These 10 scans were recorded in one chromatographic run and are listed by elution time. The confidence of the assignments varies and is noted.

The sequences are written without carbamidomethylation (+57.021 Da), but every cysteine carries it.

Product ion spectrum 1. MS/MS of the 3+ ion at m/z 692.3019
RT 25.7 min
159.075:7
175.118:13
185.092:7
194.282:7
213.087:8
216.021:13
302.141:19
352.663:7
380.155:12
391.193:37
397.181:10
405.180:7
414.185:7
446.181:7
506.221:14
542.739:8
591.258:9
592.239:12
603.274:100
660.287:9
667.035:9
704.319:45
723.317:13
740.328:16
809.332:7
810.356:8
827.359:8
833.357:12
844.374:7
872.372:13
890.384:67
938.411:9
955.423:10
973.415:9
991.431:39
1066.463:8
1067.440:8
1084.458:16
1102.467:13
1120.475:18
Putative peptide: KN[-17.0265]GNTQNSQETGETPDSER (speculative, 30%); or KNGN[-17.0265]TQNSQETGETPDSER (speculative, 30%); or KNGNTQN[-17.0265]SQETGETPDSER (speculative, 5%); or anything else (speculative, 35%)
These differ only in where the modification sits.
Identified fragments (best match): 159.075 TG internal, 175.118 y1, 185.092 PD-CO internal, 213.087 PD internal, 302.141 y5++, 352.663 y6++, 380.155 b4-NH3, 391.193 y3, 397.181 b4, 405.180 b8-H2O++, 414.185 b8++, 506.221 y4, 542.739 b10++, 603.274 y5, 704.319 y6, 723.317 b7-NH3, 740.328 b7, 827.359 b8, 833.357 y7, 872.372 y8-H2O, 890.384 y8, 938.411 b9-NH3, 955.423 b9, 973.415 y9-H2O, 991.431 y9, 1066.463 b10-H2O, 1067.440 b10-NH3, 1084.458 b10, 1102.467 y10-H2O, 1120.475 y10

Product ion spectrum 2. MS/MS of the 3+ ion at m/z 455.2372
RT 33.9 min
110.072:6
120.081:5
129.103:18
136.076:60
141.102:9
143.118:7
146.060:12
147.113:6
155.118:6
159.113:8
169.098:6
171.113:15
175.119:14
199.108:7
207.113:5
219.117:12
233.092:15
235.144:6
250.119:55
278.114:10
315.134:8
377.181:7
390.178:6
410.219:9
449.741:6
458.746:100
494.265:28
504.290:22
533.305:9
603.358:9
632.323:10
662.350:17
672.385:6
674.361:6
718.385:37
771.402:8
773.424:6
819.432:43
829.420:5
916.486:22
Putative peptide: NYVAPTS[+27.9949]VSNKR (good, 90%)
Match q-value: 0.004; Source protein: Uncharacterized protein (PBR_0146, D8DXW1); Protein positions: 509-520
Identified fragments: 136.076 Imm-Y, 141.102 AP-CO internal, 143.118 VA-CO internal, 169.098 AP internal, 171.113 VA internal, 175.119 y1, 199.108 PT internal, 250.119 a2, 278.114 b2, 377.181 b3, 410.219 y7++, 449.741 y8-H2O++, 458.746 y8++, 494.265 y9++, 504.290 y4, 603.358 y5, 718.385 y6, 819.432 y7, 916.486 y8

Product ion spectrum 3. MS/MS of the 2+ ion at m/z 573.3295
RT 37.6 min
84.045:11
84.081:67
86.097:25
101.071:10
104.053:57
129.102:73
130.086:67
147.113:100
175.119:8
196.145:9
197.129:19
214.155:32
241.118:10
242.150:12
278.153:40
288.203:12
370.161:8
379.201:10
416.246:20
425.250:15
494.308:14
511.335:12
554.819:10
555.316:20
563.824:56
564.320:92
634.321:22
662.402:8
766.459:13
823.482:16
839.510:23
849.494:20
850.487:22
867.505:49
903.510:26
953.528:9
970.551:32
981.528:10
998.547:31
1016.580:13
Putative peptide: QLLRPASTMK as its M+1 isotope (firm, 99%)
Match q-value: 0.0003; Source protein: D-alanyl-D-alanine carboxypeptidase/D-alanyl-D-alanine-endopeptidase (dacB, D8DYD1); Protein positions: 100-109
Identified fragments: 84.045 Imm-Q-NH3, 84.081 Imm-K-NH3, 86.097 Imm-L/I, 101.071 a1, 104.053 Imm-M, 129.102 y1-H2O, 130.086 y1-NH3, 147.113 y1, 214.155 a2, 242.150 b2, 278.153 y2, 379.201 y3, 425.250 b8-H2O++, 494.308 b4-NH3, 511.335 b4, 563.824 prec-H2O++, 564.320 prec-NH3++, 634.321 y6, 662.402 b6-NH3, 766.459 b7, 839.510 a8, 849.494 b8-H2O, 867.505 b8, 903.510 y8, 970.551 a9, 998.547 b9

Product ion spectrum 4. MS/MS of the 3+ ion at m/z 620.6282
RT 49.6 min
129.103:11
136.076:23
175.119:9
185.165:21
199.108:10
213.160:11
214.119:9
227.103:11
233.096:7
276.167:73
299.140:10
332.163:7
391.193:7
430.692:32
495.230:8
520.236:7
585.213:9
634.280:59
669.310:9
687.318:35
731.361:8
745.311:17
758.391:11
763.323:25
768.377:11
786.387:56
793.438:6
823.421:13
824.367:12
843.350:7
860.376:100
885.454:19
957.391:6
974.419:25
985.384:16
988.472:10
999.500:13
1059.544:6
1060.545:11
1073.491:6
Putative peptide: KYYTMVVNPENEDTR as its M+1 isotope (firm, 99%)
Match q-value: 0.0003; Source protein: beta-fructofuranosidase (PBR_2403, D8DUL0); Protein positions: 431-445
Identified fragments: 136.076 Imm-Y, 175.119 y1, 199.108 PE-CO internal, 214.119 VN internal, 227.103 PE internal, 233.096 TM internal, 276.167 y2, 332.163 TMV internal, 391.193 y3, 430.692 y7++, 495.230 YTMV internal, 520.236 y4, 585.213 PENED internal, 634.280 y5, 669.310 b5-H2O, 687.318 b5, 745.311 y6-H2O, 758.391 a6, 763.323 y6, 768.377 b6-H2O, 786.387 b6, 843.350 y7-NH3, 860.376 y7, 885.454 b7, 957.391 y8-NH3, 974.419 y8, 999.500 b8, 1073.491 y9

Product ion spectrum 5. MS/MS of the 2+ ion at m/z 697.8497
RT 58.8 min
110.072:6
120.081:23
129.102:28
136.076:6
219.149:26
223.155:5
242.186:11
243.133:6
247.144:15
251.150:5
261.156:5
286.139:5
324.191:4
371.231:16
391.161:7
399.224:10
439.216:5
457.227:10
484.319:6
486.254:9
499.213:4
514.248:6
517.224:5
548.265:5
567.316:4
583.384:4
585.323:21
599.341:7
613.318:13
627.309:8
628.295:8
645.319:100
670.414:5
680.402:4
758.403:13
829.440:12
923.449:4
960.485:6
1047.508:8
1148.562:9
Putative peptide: VFTSMAIPGSE[+14.0157]NK (good, 85%); or anything else (speculative, 15%)
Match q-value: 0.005; Source protein: Outer membrane protein (PBR_0330, D8DXY1); Protein positions: 301-313
Identified fragments: 120.081 Imm-F, 129.102 y1-H2O, 219.149 a2, 247.144 b2, 261.156 y2, 391.161 TSMA internal, 499.213 PGSE[+14.0157]N internal, 548.265 y5, 627.309 y6-H2O, 628.295 y6-NH3, 645.319 y6, 758.403 y7, 829.440 y8, 960.485 y9, 1047.508 y10, 1148.562 y11

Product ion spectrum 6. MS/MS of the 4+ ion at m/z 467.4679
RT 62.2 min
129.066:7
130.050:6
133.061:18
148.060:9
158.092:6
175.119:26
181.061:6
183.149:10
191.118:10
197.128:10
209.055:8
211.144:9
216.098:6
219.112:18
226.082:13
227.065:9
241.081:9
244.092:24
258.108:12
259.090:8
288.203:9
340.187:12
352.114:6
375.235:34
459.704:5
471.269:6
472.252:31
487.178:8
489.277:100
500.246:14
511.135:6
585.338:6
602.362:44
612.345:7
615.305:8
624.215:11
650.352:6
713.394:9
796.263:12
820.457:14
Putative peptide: DQNEIDGLNNQINSLR with an aluminium ion in place of three protons (+23.958 Da); the site is not settled (good, 90%)
Source protein: Putative immunoreactive 43 kDa antigen PG32 (PBR_2501, D8DZE1); Protein positions: 217-232
Identified fragments: 158.092 y1-NH3, 175.119 y1, 216.098 a2, 226.082 b2-H2O, 227.065 b2-NH3, 244.092 b2, 288.203 y2, 375.235 y3, 471.269 y4-H2O, 472.252 y4-NH3, 487.178 b4, 489.277 y4, 585.338 y5-NH3, 602.362 y5, 713.394 y6-NH3, 796.263 b7

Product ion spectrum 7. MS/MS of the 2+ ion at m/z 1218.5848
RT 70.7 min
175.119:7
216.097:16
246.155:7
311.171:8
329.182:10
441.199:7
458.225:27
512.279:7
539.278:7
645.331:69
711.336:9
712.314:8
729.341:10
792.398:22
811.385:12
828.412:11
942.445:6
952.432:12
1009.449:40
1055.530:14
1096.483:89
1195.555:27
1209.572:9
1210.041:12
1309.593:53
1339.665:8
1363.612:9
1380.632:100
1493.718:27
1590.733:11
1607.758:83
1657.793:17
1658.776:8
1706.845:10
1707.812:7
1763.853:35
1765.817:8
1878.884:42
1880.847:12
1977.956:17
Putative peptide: NTLEVDGVNIANVSGCFPSSQAR as its M+1 isotope (firm, 99%)
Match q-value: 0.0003; Source protein: Deoxyribose-phosphate aldolase (deoC, D8DXN3); Protein positions: 124-146
Identified fragments: 175.119 y1, 216.097 b2, 246.155 y2, 311.171 b3-H2O, 329.182 b3, 441.199 b4-NH3, 458.225 b4, 539.278 b5-H2O, 645.331 y6, 711.336 b7-H2O, 712.314 b7-NH3, 729.341 b7, 792.398 y7, 811.385 b8-NH3, 828.412 b8, 942.445 b9, 952.432 y8, 1009.449 y9, 1055.530 b10, 1096.483 y10, 1195.555 y11, 1209.572 prec-NH3++, 1309.593 y12, 1363.612 y13-NH3, 1380.632 y13, 1493.718 y14, 1590.733 y15-NH3, 1607.758 y15, 1706.845 y16, 1763.853 y17, 1878.884 y18, 1977.956 y19

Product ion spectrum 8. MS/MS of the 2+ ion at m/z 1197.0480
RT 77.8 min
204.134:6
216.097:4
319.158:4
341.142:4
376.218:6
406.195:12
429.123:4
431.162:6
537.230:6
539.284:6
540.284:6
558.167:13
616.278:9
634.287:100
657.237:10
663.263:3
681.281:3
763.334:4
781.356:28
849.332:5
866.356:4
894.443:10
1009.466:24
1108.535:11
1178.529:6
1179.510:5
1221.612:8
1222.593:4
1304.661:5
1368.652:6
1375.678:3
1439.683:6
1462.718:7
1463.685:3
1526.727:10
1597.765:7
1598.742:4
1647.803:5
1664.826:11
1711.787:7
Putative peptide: NTTGSGYNASAM[+15.9949]LVDLFPMSDGK as its M+1 isotope (firm, 99%)
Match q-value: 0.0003; Source protein: RagB/SusD domain protein (PBR_1733, D8DW12); Protein positions: 313-335
Identified fragments: 204.134 y2, 216.097 b2, 319.158 y3, 406.195 y4, 431.162 PMSD internal, 537.230 y5, 616.278 y6-H2O, 634.287 y6, 663.263 b7-H2O, 681.281 b7, 763.334 y7-H2O, 781.356 y7, 849.332 b9-NH3, 866.356 b9, 894.443 y8, 1009.466 y9, 1108.535 y10, 1221.612 y11, 1304.661 y12-CH4SO, 1368.652 y12, 1439.683 y13, 1462.718 y14-CH4SO, 1526.727 y14, 1597.765 y15, 1647.803 y16-CH4SO, 1711.787 y16

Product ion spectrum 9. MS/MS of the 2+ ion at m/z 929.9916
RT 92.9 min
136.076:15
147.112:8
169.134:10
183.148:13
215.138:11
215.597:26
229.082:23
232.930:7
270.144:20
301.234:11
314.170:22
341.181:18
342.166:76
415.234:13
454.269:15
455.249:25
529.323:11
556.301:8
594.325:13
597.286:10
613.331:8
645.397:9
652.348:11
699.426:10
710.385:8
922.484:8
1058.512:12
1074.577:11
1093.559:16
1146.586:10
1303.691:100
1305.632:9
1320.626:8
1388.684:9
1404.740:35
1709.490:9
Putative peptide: [+27.9949]-EALLTPIQEEIYNAVK (tentative, 40%); or anything else (tentative, 60%)
Identified fragments: 136.076 Imm-Y, 147.112 y1, 215.138 LT internal, 229.082 b2, 314.170 a3, 342.166 b3, 455.249 b4, 556.301 b5, 594.325 y5, 597.286 PIQEE internal, 652.348 y11++, 1093.559 y9, 1303.691 y11, 1404.740 y12

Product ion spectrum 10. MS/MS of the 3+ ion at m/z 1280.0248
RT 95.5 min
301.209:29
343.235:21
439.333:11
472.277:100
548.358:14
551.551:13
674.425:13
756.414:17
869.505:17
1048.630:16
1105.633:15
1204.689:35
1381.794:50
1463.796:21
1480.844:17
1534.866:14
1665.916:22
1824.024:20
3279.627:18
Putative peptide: IHIIATGGTIAGVATSAASSAYSAGQVGIQTLLNAVPEVK as its M+1 isotope (good, 85%); or IHIIATGGTIAGVATSAASSAYSAGQ[+0.9840]VGIQTLLNAVPEVK (speculative, 5%)
The 1 Da shift has two readings: isotope or deamidation.
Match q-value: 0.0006; Source protein: Putative L-asparaginase (PBR_1713, D8DV97); Protein positions: 25-64
Identified fragments (best match): 472.277 y4, 548.358 b5, 756.414 y7, 869.505 y8, 1048.630 b11, 1105.633 b12, 1204.689 b13, 1381.794 y13, 1463.796 b16, 1534.866 b17, 1824.024 y18

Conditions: The sample originates from Segatella baroniae B14. Sample conditions: strain: B14; material: cells; medium: M2-B. Digestion protease: trypsin. Precursors were fragmented using HCD; instrument: Q Exactive HF.